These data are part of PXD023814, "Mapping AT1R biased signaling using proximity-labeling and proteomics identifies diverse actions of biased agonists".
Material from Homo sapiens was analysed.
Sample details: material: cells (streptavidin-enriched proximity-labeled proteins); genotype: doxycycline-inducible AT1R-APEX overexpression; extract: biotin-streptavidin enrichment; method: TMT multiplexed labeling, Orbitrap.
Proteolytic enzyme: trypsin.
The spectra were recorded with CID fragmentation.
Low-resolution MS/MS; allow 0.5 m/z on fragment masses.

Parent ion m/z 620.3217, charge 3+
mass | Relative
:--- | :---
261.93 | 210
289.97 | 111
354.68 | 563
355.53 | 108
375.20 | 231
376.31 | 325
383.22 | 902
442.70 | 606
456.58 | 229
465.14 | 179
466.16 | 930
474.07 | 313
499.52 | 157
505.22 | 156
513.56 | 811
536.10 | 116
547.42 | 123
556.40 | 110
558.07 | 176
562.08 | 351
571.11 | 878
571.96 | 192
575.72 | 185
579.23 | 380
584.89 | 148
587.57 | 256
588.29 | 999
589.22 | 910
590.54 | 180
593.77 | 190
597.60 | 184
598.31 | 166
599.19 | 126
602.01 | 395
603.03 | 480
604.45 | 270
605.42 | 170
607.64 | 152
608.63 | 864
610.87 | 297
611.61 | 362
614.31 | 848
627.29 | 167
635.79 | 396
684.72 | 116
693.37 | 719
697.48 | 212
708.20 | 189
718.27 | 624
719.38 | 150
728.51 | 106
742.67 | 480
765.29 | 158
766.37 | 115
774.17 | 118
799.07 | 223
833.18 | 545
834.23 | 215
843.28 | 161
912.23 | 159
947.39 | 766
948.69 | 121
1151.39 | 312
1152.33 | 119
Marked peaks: 261.93 [y2] | 375.20 [y3] | 589.22 [y5] | 718.27 [y6] | 833.18 [y7] | 947.39 [y8] | 1151.39 [y10] | 697.48 [y12^2] | 466.16 [b2] | 579.23 [b3] | 289.97 [b3^2] | 708.20 [b4] | 354.68 [b4^2] | 765.29 [b5] | 383.22 [b5^2] | 456.58 [b6^2] | 513.56 [b7^2] | 571.11 [b8^2] | 635.79 [b9^2] | 693.37 [b10^2] | 742.67 [b11^2] | 843.28 [b13^2] | 465.14 [y8-H2O^2] | 474.07 [y8^2 or y4] | 614.31 [p-H2O^3] | 719.38 [y6 M+1] | 834.23 [y7 M+1] | 1152.33 [y10 M+1]
Possible identities:
  [TMT6plex]-VHLEGFNDEDVISR - confident
Modifications: a TMT 6/10/11-plex tag on the N-terminus; Elemental formula: C78[13C]4H128N21[15N]O27; Calculated mass: 1857.9424 Da; Mass error: +0.5 ppm; Cleavages seen: 12 of 13; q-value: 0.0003; Order taken from the database: V1-H2